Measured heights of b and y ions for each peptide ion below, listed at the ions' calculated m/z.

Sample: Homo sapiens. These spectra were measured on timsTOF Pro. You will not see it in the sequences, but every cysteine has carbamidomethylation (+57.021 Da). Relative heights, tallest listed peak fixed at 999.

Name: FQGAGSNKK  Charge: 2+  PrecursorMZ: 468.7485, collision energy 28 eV
275.208	266	y2
276.134	266	b2
333.156	43	b3
389.251	222	y3
404.193	196	b4
461.214	83	b5
476.283	302	y4
533.304	179	y5
604.341	103	y6
661.363	999	y7
789.421	199	y8

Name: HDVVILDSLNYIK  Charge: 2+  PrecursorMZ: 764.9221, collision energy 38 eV
253.093	999	b2
260.197	231	y2
352.162	759	b3
423.260	527	y3
451.230	943	b4
537.303	342	y4
564.314	777	b5
677.398	194	b6
737.419	943	y6
792.425	268	b7
852.446	194	y7
879.457	102	b8
965.530	564	y8
992.541	194	b9
1078.614	111	y9
1106.584	92	b10
1177.683	462	y10
1269.647	222	b11
1276.751	240	y11

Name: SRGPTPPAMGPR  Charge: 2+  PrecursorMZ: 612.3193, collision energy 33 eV
244.140	970	b2
301.162	742	b3
329.193	385	y3
499.262	999	b5
531.271	828	y5
628.324	757	y6
725.376	685	y7
764.405	928	b8
826.424	143	y8
895.445	414	b9
952.467	657	b10
980.498	357	y10